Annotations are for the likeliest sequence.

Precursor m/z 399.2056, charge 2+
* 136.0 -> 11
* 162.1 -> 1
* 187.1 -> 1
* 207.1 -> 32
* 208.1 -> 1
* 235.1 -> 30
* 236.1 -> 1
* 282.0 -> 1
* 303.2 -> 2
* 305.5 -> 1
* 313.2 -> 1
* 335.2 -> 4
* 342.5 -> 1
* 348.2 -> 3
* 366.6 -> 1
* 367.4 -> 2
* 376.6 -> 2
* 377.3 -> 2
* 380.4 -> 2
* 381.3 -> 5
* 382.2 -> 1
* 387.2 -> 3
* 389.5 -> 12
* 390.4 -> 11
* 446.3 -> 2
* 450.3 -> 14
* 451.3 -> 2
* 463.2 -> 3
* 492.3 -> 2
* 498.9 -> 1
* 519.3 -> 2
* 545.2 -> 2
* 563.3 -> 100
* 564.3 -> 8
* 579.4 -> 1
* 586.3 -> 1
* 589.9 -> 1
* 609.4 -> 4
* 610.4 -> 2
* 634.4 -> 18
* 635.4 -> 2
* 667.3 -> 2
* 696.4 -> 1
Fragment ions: {"y3": 335.2, "y4": 450.3, "y5": 563.3, "y6": 634.4, "b2": 235.1, "b3": 348.2, "b4": 463.2, "a2": 207.1, "y4 iso1": 451.3, "y5 iso1": 564.3, "y6 iso1": 635.4}
Interpretation: YAIDSTK
Chance of being right: 98%
Not ruled out: nothing close
Mods: none | Formula: C35H56N8O13 | Theoretical neutral mass: 796.3967 Da | Precursor error: -0.0 ppm | Bond coverage: 4 of 6 | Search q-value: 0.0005

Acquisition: Digestion enzyme: trypsin. Spectra from LTQ Orbitrap Velos, fragmentation method CID. Fragment tolerance: 0.5 m/z.